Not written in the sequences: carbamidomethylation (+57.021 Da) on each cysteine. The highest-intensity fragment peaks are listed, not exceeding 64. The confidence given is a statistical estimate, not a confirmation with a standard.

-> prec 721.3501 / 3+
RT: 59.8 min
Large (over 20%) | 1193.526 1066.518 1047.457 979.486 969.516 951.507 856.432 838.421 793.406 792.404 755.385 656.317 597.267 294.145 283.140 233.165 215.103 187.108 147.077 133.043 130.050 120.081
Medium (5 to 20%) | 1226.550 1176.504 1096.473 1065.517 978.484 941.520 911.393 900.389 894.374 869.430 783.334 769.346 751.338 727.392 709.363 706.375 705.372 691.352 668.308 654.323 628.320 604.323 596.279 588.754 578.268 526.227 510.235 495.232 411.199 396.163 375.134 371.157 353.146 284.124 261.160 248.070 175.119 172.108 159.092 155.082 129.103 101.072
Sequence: FLSNGHVTIPGQQDKDMFQ [near certain, 99%]
PTMs: none
Chemical formula: C95H144N26O30S
Precursor mass error: +1.0 ppm
Matched intensity: 57%
Organism: Homo sapiens
Measured neutral mass: 2161.028 Da
Residues whose order the peaks leave open: F1-L2, S3-H6, G11-Q12, K15-D16
Marked peaks:
mz,ion
101.072,imm. Q
120.081,imm. F
130.050,y1-NH3
147.077,y1
155.082,internal PG
233.165,a2
261.160,b2
283.140,internal PGQ
294.145,y2
396.163,internal SNGH
411.199,internal PGQQ
526.227,internal PGQQD
588.754,y10-NH3++
597.267,y10++
628.320,a6
654.323,internal PGQQDK
656.317,b6
668.308,y5
727.392,a7
755.385,b7
783.334,y6
838.421,b8-H2O
856.432,b8
869.430,b16++
894.374,y7-NH3
911.393,y7
941.520,a9
951.507,b9-H2O
969.516,b9
1096.473,y9
1176.504,y10-NH3
1193.526,y10
Apparently also in the isolation window: DVCSWSTGMQLR, charge 2, m/z 720.32; its peaks: y1 175.119, b2 215.103, b3 375.134, y5 604.323, y6 705.372, y7 792.404, y8 978.484, y9 1065.517

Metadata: organism=Homo sapiens. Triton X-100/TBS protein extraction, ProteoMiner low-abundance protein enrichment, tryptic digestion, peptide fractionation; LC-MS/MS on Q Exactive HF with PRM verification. Recorded for this sample: material: kidney tissue; method: LC-MS/MS, Q Exactive HF. Fragmentation type: HCD.